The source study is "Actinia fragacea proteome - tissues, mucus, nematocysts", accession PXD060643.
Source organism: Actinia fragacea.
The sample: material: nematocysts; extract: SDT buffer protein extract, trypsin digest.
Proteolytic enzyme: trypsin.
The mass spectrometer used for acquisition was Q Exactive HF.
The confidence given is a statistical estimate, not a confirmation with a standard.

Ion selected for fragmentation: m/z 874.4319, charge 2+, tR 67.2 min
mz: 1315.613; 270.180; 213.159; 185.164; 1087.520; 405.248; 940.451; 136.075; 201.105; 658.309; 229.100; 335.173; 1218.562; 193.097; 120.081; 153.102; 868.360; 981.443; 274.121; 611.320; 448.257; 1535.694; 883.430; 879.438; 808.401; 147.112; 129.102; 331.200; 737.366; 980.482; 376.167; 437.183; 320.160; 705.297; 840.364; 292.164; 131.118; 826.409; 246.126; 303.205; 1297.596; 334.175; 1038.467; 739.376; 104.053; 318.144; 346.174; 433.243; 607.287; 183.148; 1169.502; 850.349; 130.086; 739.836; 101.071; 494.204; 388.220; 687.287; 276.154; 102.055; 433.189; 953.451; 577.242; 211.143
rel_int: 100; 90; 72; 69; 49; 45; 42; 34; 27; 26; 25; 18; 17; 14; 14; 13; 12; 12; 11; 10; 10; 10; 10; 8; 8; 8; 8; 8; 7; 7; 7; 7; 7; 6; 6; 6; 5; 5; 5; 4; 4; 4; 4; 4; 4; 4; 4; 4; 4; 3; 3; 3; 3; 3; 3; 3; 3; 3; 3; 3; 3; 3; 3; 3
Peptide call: IVGYPMFGGSQYIGMK (prob. 0.99)
Explained intensity: 81%; Measured neutral mass: 1746.849 Da; Residues the ladder does not order: I1-V2, G14-M15
Peak labels:
101.07	Imm-Q
104.05	Imm-M
120.08	Imm-F
129.10	y1-H2O+
130.09	y1-NH3+
136.08	Imm-Y
147.11	y1+
185.16	a2+
201.11	int PM-CO
213.16	b2+
229.10	int PM
270.18	b3+
318.14	y3-NH3+
320.16	int VGY
334.18	int YIG
335.17	y3+
376.17	int PMF
405.25	a4+
433.19	int PMFG
433.24	b4+
448.26	y4+
577.24	int PMFGGS
611.32	y5+
658.31	y12++
739.38	y6+
739.84	y13++
808.40	b7+
826.41	y7+
883.43	y8+
940.45	y9+
1087.52	y10+
1218.56	y11+
1297.60	y12-H2O+
1315.61	y12+
1535.69	y14+
Further peaks fit a co-eluting peptide: LC[Carbamidomethyl]YVALDFEQEM[Oxidation]QTAASSSSLEK, 3+, precursor 875.07. Ions: b2+ 274.12, y2+ 276.15, b3+ 437.18, b5+ 607.29, y7+ 737.37, y9+ 879.44, y10+ 980.48